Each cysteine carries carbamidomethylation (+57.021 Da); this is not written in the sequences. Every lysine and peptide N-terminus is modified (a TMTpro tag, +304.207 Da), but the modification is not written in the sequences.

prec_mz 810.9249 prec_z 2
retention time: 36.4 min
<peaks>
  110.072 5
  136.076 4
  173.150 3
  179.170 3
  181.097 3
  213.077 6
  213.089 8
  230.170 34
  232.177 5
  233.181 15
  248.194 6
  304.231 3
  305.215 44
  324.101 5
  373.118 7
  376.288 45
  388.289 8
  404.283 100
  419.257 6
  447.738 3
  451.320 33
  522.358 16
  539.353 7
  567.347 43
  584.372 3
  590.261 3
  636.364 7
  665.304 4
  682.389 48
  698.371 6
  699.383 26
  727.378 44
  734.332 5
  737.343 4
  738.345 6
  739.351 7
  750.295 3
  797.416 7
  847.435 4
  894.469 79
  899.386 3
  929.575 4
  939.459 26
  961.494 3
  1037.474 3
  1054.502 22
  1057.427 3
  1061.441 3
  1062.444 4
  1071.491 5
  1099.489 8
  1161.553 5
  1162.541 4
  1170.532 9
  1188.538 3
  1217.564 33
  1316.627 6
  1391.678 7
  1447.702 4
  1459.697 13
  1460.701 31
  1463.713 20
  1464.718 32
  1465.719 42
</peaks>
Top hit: VYCPDCAK
Chance of being right: 99%
Calculated mass: 1619.8297 Da
Error: +3.4 ppm
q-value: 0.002
Observed mass: 1619.835 Da
Termini: one end was not made by the enzyme
Residues the ladder does not order: none
Fragment annotation:
451.320,y1
522.358,y2
682.389,y3
797.416,y4
894.469,y5
447.738,y5++
1054.502,y6
1217.564,y7
404.283,b1
567.347,b2
727.378,b3
939.459,b5
1099.489,b6
1170.532,b7
1037.474,y6-NH3
376.288,a1
539.353,a2
699.383,a3
1071.491,a6
213.089,PD internal
324.101,YC internal
373.118,CPD internal
136.076,immonium Y
305.215,tag ion

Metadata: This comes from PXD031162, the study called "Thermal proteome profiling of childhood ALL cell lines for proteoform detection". Derived from Homo sapiens. Sample conditions: material: cells; health: childhood B cell precursor acute lymphoblastic leukemia; extract: soluble protein after heat treatment; fraction: 55. Protease used: trypsin. Mass spectrometer: Q Exactive HF. Fragmentation method: HCD.